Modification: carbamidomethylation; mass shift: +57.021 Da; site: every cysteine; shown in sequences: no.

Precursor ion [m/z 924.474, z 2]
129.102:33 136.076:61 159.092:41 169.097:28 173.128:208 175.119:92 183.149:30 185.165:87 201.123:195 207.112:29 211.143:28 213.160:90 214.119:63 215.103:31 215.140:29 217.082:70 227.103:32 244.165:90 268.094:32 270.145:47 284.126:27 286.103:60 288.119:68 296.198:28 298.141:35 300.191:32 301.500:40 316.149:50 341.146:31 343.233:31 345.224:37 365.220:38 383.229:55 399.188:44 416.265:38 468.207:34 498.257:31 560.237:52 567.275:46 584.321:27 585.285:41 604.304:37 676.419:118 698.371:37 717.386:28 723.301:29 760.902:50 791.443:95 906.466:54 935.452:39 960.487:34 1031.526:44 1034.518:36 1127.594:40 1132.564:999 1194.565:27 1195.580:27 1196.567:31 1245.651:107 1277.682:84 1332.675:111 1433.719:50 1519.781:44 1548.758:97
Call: SLVDTSLPEDDLFAGIR
Posterior probability: 99%
Modifications: none
Formula: C81H130N20O29
Monoisotopic mass: 1846.9313 Da
Protein: Mycothiol S-conjugate amidase (mca, A0ABY6IAR1)
Peak annotations: 173.128 -> a2, 175.119 -> y1, 183.149 -> int. LP-CO, 185.165 -> int. LV-CO, 201.123 -> b2, 211.143 -> int. LP, 213.160 -> int. LV, 215.103 -> int. VD, 217.082 -> int. DT, 227.103 -> int. PE, 298.141 -> int. VDT-H2O, 300.191 -> b3, 316.149 -> int. VDT, 345.224 -> y3, 416.265 -> y4, 498.257 -> b5-H2O, 585.285 -> b6-H2O, 676.419 -> y6, 698.371 -> b7-H2O, 791.443 -> y7, 906.466 -> y8, 1132.564 -> y10, 1245.651 -> y11, 1332.675 -> y12, 1433.719 -> y13, 1548.758 -> y14

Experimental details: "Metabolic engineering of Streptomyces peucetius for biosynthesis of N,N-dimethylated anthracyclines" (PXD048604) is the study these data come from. This one is from Streptomyces peucetius subsp. caesius. The sample was digested using trypsin. Mass spectrometer Q Exactive HF, fragmentation HCD.